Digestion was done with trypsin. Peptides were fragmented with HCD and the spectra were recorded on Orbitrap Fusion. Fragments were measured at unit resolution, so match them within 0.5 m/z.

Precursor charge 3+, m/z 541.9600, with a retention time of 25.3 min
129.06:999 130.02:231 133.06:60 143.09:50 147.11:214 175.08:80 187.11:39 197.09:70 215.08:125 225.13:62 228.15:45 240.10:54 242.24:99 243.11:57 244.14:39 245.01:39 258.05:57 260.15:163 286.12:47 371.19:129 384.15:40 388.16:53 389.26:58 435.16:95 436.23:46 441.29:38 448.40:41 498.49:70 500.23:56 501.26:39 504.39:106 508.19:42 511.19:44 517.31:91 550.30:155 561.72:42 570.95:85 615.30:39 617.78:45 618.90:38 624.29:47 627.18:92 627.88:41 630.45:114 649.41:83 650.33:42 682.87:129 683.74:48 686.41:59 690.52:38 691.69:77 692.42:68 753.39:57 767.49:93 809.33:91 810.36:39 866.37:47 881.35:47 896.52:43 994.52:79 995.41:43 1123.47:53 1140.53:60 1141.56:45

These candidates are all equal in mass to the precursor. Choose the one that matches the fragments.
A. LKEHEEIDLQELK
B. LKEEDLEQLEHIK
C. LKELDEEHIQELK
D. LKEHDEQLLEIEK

Option: C; peptide: LKELDEEHIQELK.

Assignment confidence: confident
Explained peaks: 129.06 y1-18 | 147.11 y1 | 242.24 b2 | 260.15 y2 | 371.19 b3 | 389.26 y3 | 504.39 y8-18(2+) or y12(3+) | 517.31 y4 | 570.95 y9(2+) | 627.18 y10(2+) | 630.45 y5 | 682.87 b11(2+) or y11-18(2+) | 767.49 y6 | 896.52 y7 | 994.52 b8 | 995.41 b8 iso1 | 1140.53 y9 | 1141.56 y9 iso1